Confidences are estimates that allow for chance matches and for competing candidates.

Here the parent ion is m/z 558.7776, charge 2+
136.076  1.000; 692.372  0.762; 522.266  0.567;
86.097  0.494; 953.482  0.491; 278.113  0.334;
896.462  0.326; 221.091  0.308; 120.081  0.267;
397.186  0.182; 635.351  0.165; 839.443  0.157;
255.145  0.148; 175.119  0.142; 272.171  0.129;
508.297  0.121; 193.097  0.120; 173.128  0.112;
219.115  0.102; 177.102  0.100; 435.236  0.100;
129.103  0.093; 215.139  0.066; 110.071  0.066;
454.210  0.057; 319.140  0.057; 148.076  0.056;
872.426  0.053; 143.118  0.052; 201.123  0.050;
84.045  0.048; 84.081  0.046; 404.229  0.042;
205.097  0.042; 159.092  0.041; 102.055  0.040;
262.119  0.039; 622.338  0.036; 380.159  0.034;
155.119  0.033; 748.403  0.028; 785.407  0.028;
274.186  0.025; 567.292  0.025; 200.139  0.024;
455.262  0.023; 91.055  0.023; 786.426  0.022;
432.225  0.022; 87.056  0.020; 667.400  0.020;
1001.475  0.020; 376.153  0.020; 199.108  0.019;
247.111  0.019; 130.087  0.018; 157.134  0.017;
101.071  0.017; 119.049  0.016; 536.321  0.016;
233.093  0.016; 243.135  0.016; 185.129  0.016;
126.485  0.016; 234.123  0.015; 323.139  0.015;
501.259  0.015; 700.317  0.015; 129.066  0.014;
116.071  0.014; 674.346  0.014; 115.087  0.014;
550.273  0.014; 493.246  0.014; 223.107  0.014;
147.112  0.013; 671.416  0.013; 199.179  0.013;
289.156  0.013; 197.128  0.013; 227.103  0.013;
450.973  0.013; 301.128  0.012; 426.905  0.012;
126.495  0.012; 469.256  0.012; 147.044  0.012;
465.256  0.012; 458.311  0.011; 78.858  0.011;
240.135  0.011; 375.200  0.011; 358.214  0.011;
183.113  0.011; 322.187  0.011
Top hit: YGGFGISYPR
Reliability: 0.99
PTMs: none
Molecular formula: C53H73N13O14
Calculated mass: 1115.5400 Da
Error: +0.6 ppm
Matched intensity: 75%
Cleavages seen: 9 of 9
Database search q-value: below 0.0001
Source protein: Uncharacterized protein (SMACR_01511, A0A8S8ZJU7)
Location: 455-464
Taxon: Sordaria macrospora
Observed mass: 1115.541 Da
Order not shown by the fragments: none
Ions assigned: 175.12 = y1 | 272.17 = y2 | 435.24 = y3 | 522.27 = y4 | 635.35 = y5 | 692.37 = y6 | 839.44 = y7 | 896.46 = y8 | 953.48 = y9 | 221.09 = b2 | 278.11 = b3 | 255.15 = y2-NH3 | 193.10 = a2 | 173.13 = internal IS-CO | 177.10 = internal GF-CO | 183.11 = internal IS-H2O | 201.12 = internal IS | 205.10 = internal GF | 262.12 = internal GGF | 319.14 = internal GGFG | 375.20 = internal GFGI | 86.10 = imm L/I | 120.08 = imm F | 136.08 = imm Y

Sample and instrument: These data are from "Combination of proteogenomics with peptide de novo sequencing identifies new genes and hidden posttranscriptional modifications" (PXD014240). Organism of origin: Sordaria macrospora. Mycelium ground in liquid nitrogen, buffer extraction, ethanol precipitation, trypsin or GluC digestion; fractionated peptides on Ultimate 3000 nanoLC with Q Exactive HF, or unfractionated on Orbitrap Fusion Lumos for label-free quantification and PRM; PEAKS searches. The sample: strain: R19027 (wild type); genotype: wild type; genome: PRJNA391581; material: mycelium; time: 7 days; medium: BMM liquid medium; method: trypsin digestion, pH 8. Digestion: trypsin.